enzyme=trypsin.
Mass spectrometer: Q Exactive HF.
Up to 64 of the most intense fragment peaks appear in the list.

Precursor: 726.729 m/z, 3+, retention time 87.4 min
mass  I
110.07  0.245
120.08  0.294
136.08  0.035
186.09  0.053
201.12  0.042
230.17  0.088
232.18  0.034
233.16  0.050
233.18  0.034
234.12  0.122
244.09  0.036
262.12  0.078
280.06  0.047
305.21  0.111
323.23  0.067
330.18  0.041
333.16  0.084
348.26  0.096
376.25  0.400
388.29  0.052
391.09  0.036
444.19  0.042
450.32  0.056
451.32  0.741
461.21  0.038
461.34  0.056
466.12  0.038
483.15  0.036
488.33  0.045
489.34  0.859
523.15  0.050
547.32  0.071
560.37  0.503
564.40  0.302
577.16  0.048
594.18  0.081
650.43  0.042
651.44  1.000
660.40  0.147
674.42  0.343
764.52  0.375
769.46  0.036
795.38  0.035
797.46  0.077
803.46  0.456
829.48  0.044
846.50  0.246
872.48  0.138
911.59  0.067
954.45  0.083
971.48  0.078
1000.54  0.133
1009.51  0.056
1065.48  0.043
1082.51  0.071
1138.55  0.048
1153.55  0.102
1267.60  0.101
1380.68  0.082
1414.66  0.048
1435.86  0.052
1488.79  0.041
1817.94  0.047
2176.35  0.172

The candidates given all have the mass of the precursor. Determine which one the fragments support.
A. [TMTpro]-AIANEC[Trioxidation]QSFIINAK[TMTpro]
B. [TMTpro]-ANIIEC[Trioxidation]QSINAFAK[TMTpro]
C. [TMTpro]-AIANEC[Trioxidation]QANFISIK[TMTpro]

Result: C, [TMTpro]-AIANEC[Trioxidation]QANFISIK[TMTpro].

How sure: 0.90
Fragment assignments:
y1 451.32
y2 564.40
y3 651.44
y4 764.52
y5 911.59
b1 376.25
b2 489.34
b3 560.37
b4 674.42
b5 803.46
b6 954.45
b7 1082.51
b8 1153.55
b9 1267.60
b10 1414.66
b7-NH3 1065.48
a1 348.26
a2 461.34
AN internal 186.09
IS internal 201.12
NF-CO internal 234.12
NE internal 244.09
NF internal 262.12
C[Trioxidation]Q internal 280.06
ANF internal 333.16
QANF internal 461.21
ANEC[Trioxidation] internal 466.12
NEC[Trioxidation]Q internal 523.15
F immonium 120.08
tag ion 305.21